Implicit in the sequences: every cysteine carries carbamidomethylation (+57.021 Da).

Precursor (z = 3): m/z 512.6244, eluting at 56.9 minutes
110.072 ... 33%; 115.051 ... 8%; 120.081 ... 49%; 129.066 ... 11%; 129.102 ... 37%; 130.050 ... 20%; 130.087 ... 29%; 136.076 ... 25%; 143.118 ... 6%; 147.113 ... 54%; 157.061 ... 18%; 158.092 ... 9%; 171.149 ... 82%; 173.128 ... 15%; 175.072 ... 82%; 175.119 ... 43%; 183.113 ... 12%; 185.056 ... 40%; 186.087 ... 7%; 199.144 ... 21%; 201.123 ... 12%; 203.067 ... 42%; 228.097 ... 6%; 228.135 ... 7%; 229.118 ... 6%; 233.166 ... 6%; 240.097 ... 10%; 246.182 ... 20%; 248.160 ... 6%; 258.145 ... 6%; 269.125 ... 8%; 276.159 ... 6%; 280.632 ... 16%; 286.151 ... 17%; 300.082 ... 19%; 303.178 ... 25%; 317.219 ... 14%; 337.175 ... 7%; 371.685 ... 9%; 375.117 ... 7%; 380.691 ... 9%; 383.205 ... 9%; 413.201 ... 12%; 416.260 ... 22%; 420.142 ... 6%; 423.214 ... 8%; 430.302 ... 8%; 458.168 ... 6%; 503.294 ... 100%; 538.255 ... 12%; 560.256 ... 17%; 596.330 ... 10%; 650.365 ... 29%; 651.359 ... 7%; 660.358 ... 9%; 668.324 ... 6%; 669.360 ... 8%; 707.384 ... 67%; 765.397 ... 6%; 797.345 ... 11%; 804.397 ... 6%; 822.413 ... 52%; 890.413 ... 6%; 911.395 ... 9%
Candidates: {"VVEQGTHNQLLAVK": "good"}
Modifications: none; Formula: C67H114N20O21; Calculated mass: 1534.8467 Da; Mass error: +3.0 ppm; Bonds covered: 5 of 13; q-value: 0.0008; Protein match: p-GlycoProtein related (pgp-8, G5EG03); Protein positions: 1217-1230; Measured neutral mass: 1534.851 Da; Order taken from the database: E3-L10
Interpreted peaks:
147.11,y1
246.18,y2
317.22,y3
430.30,y4
669.36,y12++
199.14,b2
129.10,y1-H2O
130.09,y1-NH3
503.29,y9-H2O++
596.33,y11-NH3++
660.36,y12-H2O++
171.15,a2
110.07,imm. H
Probably mixed in: DSDGFSIQR [z=2] - y1 175.12, b2 203.07, y2 303.18, b4 375.12, y3 416.26, y5 650.37, y6 707.38, y7 822.41

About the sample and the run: Species listed for the study: Caenorhabditis elegans and Homo sapiens. Proteolysis was carried out with trypsin. Precursors were fragmented using HCD; instrument: Q Exactive HF.